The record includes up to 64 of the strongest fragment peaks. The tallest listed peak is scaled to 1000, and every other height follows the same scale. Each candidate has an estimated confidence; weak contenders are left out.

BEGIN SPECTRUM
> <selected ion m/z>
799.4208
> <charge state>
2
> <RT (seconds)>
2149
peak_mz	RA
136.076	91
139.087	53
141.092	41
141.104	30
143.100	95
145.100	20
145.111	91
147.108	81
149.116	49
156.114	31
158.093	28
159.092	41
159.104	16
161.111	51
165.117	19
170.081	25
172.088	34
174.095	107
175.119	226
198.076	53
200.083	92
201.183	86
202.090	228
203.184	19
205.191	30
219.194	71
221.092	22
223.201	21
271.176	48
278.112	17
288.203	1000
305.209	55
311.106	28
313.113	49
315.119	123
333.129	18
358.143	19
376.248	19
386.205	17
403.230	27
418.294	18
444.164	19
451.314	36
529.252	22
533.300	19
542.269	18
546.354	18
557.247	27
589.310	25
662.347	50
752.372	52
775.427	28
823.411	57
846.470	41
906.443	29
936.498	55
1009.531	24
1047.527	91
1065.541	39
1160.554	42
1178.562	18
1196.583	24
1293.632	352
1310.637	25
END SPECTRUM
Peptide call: (+304.21)-PMELAYWDIR - very high, 99%
Mods: an iTRAQ 8-plex tag on the N-terminus; Molecular formula: C67[13C]7H112N17[15N]O19S; Error: -0.4 ppm; Intensity explained: 47%; Cleavages seen: 9 of 9; Source protein: glutathione transferase (A0A3Q1EE70); Organism: Acanthochromis polyacanthus; Observed mass: 1596.827 Da; Peptide ends: one end was not made by the enzyme
What each peak is: [(136.076, "imm Y"), (158.093, "y1-NH3"), (159.092, "imm W"), (175.119, "y1"), (271.176, "y2-NH3"), (288.203, "y2"), (386.205, "y3-NH3"), (403.230, "y3"), (533.300, "b2"), (589.310, "y4"), (662.347, "b3"), (752.372, "y5"), (775.427, "b4"), (823.411, "y6"), (846.470, "b5"), (936.498, "y7"), (1009.531, "b6"), (1047.527, "y8-H2O"), (1065.541, "y8"), (1178.562, "y9-H2O"), (1196.583, "y9"), (1310.637, "b8")]

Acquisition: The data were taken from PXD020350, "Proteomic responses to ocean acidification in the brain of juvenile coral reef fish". The sample under study is from Acanthochromis polyacanthus. Sample details: material: whole brain; time: juvenile, 5 weeks old; extract: protein, tryptic peptides, SCX fractionated; mixed channels: control and elevated CO2 (short-term, long-term, inter-generational) for sensitive and tolerant parental phenotypes. The proteins had been digested by trypsin. Data acquired on Q Exactive HF.